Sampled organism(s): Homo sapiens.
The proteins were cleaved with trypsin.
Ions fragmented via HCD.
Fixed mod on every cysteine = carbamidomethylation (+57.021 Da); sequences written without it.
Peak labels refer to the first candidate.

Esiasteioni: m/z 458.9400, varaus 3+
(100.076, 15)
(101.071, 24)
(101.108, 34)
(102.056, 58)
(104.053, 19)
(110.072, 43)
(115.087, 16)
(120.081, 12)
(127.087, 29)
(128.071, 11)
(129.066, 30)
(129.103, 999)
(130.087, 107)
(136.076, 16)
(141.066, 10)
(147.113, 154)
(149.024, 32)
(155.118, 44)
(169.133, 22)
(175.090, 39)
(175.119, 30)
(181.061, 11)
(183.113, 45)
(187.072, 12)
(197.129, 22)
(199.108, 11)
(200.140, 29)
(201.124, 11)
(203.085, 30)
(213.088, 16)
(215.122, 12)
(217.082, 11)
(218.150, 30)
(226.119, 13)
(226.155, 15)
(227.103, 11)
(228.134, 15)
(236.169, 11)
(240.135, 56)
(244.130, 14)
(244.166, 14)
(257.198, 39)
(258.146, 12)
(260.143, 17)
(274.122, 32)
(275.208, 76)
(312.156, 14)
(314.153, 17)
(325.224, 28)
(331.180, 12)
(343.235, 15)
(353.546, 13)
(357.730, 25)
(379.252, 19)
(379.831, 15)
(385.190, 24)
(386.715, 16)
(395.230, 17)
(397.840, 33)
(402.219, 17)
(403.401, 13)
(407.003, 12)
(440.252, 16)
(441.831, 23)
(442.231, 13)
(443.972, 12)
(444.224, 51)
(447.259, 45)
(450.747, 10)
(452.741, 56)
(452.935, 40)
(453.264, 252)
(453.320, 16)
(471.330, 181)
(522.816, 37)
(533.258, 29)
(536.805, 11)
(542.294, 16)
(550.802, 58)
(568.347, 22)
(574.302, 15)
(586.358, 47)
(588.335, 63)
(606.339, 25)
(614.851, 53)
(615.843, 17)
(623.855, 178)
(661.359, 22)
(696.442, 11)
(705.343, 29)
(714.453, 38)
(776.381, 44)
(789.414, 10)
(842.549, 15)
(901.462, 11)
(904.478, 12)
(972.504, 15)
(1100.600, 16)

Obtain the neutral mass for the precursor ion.
Neutral mass = 3 × (m/z − 1.00728) = 1373.798 Da.

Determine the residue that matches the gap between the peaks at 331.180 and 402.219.
The match is alanine (A): gap 71.039, residue mass 71.037.

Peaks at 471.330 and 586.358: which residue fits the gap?
Subtraction gives 115.028, which matches the residue mass of aspartate (D) (115.027).

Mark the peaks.
mz,ion
147.113,y1 +K
275.208,y2 +K
471.330,y4 +PV
236.169,y4++
586.358,y5 +D
714.453,y6 +K
357.730,y6++
842.549,y7 +K
522.816,y9++ +AM
588.335,y10++ +M
623.855,y11++ +A
200.140,b2 +KA
331.180,b3 +M
402.219,b4 +A
533.258,b5 +M
661.359,b6 +K
395.230,b7++ +K
904.478,b8 +D
452.741,b8++
1100.600,b10 +PV
550.802,b10++
614.851,b11++ +K
129.103,y1-H2O
130.087,y1-NH3
257.198,y2-H2O
453.320,y4-H2O
568.347,y5-H2O
696.442,y6-H2O
183.113,b2-NH3
314.153,b3-NH3
385.190,b4-NH3
386.715,b7-NH3++
444.224,b8-NH3++
542.294,b10-NH3++
606.339,b11-NH3++
101.108,a1
452.935,prec-H2O+++
453.264,prec-NH3+++
169.133,int(PV-CO)
175.090,int(AM-CO)
197.129,int(PV)
203.085,int(AM)
213.088,int(DP)
244.130,int(KD)
260.143,int(MK)
274.122,int(AMA)
312.156,int(DPV)
325.224,int(PVK)
440.252,int(KDPV)
104.053,immonium M

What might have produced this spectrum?
KAMAMKKDPVKK (90%)

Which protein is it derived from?
Heterogeneous nuclear ribonucleoprotein A/B (HNRNPAB, Q99729), residues 143 to 154.

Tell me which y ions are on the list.
y1, y2, y4, y5, y6, y7, y9, y10 and y11.

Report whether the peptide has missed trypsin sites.
The count is 4, after K1, K6, K7 and K11.